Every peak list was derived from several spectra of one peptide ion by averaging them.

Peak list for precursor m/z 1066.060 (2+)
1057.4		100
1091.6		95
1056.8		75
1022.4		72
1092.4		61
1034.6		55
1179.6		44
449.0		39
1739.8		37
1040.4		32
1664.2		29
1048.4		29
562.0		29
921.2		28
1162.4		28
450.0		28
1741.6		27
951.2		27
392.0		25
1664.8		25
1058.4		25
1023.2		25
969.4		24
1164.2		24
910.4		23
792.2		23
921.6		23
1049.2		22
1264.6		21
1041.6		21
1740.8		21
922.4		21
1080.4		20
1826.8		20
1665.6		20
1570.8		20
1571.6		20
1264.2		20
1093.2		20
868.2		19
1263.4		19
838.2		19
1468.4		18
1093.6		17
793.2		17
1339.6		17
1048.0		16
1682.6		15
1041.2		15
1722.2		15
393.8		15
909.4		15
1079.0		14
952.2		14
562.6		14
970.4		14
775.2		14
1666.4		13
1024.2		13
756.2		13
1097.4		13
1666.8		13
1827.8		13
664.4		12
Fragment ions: 1091.6 y11, 1056.8 precursor-H2O^2, 1022.4 b11-H2O, 1092.4 y11+i, 1034.6 y10, 449.0 y5, 1739.8 b18, 1040.4 b11, 562.0 y6, 921.2 y9, 1162.4 y12, 951.2 b10-H2O, 392.0 y4, 1664.8 b17-H2O, 969.4 b10, 792.2 y8, 1740.8 b18+i, 1826.8 b19, 868.2 b9, 1263.4 y13, 1468.4 b15, 1339.6 b14, 1682.6 b17, 909.4 y19^2, 952.2 b10-H2O+i, 970.4 b10+i, 775.2 y8-NH3, 1097.4 b12, 1827.8 b19+i
Call: AELDALAALTAGLEETLGSSAK
Estimated confidence: 99%
Modified residues: none; Formula: C91H155N23O35; Monoisotopic mass: 2130.1056 Da; Matched intensity: 53%; Bond coverage: 12 of 21

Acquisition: The sample derives from Danio rerio. The fragments were produced by CID. Expect fragment mass errors of up to 0.5 m/z.